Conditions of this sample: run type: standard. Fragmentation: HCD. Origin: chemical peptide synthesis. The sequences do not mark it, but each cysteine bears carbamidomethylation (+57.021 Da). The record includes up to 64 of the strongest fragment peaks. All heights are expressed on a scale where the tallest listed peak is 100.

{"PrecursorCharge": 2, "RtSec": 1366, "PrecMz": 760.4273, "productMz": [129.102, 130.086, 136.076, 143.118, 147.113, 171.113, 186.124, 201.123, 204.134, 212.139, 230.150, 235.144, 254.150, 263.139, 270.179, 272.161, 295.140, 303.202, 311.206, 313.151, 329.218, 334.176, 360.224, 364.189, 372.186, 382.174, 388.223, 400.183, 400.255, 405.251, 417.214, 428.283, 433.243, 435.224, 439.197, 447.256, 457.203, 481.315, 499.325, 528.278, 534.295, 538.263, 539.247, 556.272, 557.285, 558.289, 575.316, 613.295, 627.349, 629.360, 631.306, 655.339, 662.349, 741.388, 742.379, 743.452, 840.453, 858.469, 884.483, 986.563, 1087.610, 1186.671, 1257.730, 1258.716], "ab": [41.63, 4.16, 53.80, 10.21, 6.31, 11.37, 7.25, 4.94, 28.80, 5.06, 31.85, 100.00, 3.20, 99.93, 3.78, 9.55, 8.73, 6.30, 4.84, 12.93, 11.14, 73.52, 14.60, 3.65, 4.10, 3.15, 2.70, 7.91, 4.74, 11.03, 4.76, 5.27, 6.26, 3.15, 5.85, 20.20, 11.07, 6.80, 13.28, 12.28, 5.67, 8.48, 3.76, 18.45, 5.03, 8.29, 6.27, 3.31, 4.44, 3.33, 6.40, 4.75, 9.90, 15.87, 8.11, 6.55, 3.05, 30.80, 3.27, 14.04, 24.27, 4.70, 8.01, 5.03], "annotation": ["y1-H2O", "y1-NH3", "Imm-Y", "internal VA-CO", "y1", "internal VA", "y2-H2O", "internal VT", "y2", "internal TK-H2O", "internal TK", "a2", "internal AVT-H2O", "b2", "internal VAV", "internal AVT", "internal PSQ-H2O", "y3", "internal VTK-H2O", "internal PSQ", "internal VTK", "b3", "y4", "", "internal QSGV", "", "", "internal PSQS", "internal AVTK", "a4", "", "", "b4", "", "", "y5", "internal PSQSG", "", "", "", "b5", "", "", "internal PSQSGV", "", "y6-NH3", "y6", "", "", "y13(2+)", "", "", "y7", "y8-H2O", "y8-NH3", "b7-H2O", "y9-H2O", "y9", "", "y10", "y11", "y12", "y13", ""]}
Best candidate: YVAVTKVPSQSGVGK
Reliability: very strong, 99%
Modified residues: none; Chemical formula: C68H114N18O21; Theoretical neutral mass: 1518.8406 Da; Matched intensity: 88%; Precursor neutral mass: 1518.840 Da; Residues whose order the peaks leave open: Y1-V2, V7-P8